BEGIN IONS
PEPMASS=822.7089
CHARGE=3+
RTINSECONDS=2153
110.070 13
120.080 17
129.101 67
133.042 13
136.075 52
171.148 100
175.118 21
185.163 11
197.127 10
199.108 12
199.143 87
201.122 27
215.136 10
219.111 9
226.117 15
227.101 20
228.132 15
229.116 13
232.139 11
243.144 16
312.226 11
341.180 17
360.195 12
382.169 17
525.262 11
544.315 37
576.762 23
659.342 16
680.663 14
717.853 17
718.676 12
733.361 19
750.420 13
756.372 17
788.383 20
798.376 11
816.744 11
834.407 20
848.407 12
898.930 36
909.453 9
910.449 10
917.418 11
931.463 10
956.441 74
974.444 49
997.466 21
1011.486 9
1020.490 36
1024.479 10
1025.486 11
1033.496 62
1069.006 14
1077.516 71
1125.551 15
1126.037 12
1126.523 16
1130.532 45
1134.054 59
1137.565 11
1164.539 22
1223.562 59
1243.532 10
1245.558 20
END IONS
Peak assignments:
mz,ion
1223.562,y10
136.075,Imm-Y
201.122,a2
997.466,y8
175.118,y1
834.407,y7
733.361,y6
133.042,Imm-C(cam)
229.116,b2
1243.532,b11
Candidates:
1) DLGC[Carbamidomethyl]C[Carbamidomethyl]PSPDKIPEYTGEIC[Carbamidomethyl]VR (confidence 90%)
Matched intensity: 16%; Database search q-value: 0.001

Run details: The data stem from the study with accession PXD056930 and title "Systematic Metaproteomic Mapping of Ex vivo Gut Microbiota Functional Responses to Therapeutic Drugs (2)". Ex vivo fecal microbiota cultured with drugs; proteins trypsin-digested; label-free nanoLC-MS/MS on C18 tip column, 1 h gradient, Orbitrap Exploris 480, DDA top-15 HCD. Digestion protease: trypsin. MS/MS on Orbitrap Exploris 480, fragmentation by HCD.